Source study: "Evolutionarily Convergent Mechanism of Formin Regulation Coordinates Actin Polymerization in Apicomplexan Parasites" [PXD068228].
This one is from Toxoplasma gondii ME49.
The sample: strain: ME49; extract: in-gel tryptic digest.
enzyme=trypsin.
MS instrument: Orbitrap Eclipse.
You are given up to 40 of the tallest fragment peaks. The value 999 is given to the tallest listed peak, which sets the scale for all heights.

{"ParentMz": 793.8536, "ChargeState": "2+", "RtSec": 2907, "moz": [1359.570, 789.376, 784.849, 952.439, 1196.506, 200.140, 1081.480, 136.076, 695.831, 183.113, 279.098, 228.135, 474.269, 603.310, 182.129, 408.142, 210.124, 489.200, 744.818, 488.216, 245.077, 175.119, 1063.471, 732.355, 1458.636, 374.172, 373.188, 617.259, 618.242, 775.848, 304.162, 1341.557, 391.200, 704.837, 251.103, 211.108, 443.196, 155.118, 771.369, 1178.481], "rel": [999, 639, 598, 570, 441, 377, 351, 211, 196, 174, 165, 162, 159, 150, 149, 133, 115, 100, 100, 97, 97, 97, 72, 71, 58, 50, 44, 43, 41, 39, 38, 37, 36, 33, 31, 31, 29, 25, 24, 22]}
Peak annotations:
136.076 imm Y
175.119 y1
200.140 a2
210.124 b2-H2O
211.108 b2-NH3
228.135 b2
245.077 int(DE)
251.103 int(YD-CO)
279.098 int(YD)
304.162 y2
373.188 b3-H2O
374.172 b3-NH3
391.200 b3
408.142 int(YDE)
474.269 y4
488.216 b4-H2O
489.200 b4-NH3
603.310 y5
617.259 b5-H2O
618.242 b5-NH3
732.355 y6
771.369 y7-H2O
784.849 precursor-H2O(2+)
789.376 y7
952.439 y8
1063.471 y9-H2O
1081.480 y9
1196.506 y10
1341.557 y11-H2O
1359.570 y11
1458.636 y12
Ranking:
* QVYDEYGEEGLER - very strong, 99%
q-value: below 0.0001 | From protein: DnaJ protein, putative (TGME49_258390, A0A125YTQ1) | Location: 108-120 | Neutral mass: 1585.693 Da